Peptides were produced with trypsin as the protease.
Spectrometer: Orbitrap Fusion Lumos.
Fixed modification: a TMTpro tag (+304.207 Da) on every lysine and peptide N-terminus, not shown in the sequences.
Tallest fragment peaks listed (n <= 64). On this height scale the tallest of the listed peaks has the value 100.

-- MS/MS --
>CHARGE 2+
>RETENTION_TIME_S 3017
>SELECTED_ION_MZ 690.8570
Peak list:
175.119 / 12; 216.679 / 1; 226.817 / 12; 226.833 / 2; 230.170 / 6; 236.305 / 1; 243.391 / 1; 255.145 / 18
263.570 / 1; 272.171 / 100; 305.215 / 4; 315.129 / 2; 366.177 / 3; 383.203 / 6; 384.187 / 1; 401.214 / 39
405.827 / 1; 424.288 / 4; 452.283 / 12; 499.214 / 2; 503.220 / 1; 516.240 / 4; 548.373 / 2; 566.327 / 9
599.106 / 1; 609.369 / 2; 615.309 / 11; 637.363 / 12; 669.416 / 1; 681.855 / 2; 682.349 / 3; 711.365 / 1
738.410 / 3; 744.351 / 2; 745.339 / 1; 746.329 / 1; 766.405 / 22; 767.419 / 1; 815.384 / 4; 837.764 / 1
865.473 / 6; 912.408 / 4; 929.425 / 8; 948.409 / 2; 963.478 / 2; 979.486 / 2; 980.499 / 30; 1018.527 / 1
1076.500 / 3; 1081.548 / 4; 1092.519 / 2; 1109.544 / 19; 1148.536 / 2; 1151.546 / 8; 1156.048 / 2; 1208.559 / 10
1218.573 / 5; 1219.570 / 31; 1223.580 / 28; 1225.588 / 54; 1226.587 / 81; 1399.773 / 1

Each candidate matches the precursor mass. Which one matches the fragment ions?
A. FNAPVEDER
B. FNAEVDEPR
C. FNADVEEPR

Option: B; peptide: FNAEVDEPR.

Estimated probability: 0.99
What each peak is:
272.171	y2
401.214	y3
980.499	b6
766.405	b4
1109.544	b7
255.145	y2-17
452.283	b1
637.363	b3
175.119	y1
615.309	y5
566.327	b2
929.425	y8
865.473	b5
383.203	y3-18
912.408	y8-17
424.288	a1
516.240	y4
305.215	intact tag
1081.548	a7
815.384	y7
738.410	a4
682.349	parent-17(2+)
499.214	y4-17
963.478	b6-17
744.351	y6
681.855	parent-18(2+)
609.369	a3
315.129	internal NAE
1092.519	b7-17
384.187	y3-17